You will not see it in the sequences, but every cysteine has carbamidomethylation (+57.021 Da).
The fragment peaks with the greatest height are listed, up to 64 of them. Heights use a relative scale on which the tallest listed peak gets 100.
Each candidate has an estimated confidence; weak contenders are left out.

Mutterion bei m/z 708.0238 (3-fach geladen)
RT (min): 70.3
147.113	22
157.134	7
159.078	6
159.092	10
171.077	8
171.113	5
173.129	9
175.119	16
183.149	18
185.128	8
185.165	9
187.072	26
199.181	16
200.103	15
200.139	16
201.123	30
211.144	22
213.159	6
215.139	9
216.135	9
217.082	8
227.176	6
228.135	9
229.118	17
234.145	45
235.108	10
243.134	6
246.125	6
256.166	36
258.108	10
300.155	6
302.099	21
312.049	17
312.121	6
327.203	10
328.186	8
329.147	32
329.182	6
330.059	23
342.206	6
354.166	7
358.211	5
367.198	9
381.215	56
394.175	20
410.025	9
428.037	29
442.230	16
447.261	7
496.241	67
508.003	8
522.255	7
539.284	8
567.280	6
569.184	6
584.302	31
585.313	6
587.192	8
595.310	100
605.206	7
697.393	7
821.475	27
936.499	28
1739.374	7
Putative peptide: AAIAQEIGEDSTDLIVDFSK (very high)
Modified residues: none
Molecular formula: C92H148N22O35
Intensity explained: 70%
Cleavages seen: 11 of 19
Protein match: Anti-sigma factor antagonist (FME62_05355, A0A0C2II94)
Location: 31-50
Identified fragments: 595.310 -> y5, 496.241 -> y4, 381.215 -> y3, 234.145 -> y2, 256.166 -> b3, 329.147 -> int(AQE), 584.302 -> b6, 201.123 -> int(DL-CO), 936.499 -> y8, 821.475 -> y7, 187.072 -> int(GE), 147.113 -> y1, 302.099 -> int(GED), 229.118 -> int(DL), 442.230 -> int(IAQE), 199.181 -> int(LI-CO), 200.103 -> int(AQ), 235.108 -> int(FS), 327.203 -> b4, 258.108 -> int(QE), 185.165 -> int(IV-CO), 216.135 -> y2-H2O, 215.139 -> int(EI-CO), 328.186 -> int(IVD), 217.082 -> int(TD), 185.128 -> int(AI), 157.134 -> int(AI-CO), 697.393 -> b7, 213.159 -> int(IV), 300.155 -> int(EIG), 567.280 -> b6-NH3, 227.176 -> int(LI), 243.134 -> int(EI), 159.078 -> int(GE-CO), 171.113 -> int(IG)

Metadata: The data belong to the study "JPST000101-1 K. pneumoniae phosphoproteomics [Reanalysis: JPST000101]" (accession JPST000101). The sample material stems from Klebsiella pneumoniae. Conditions of this sample: extract: phosphopeptide enrichment. Proteolysis was carried out with trypsin. Mass spectrometer: TripleTOF 5600.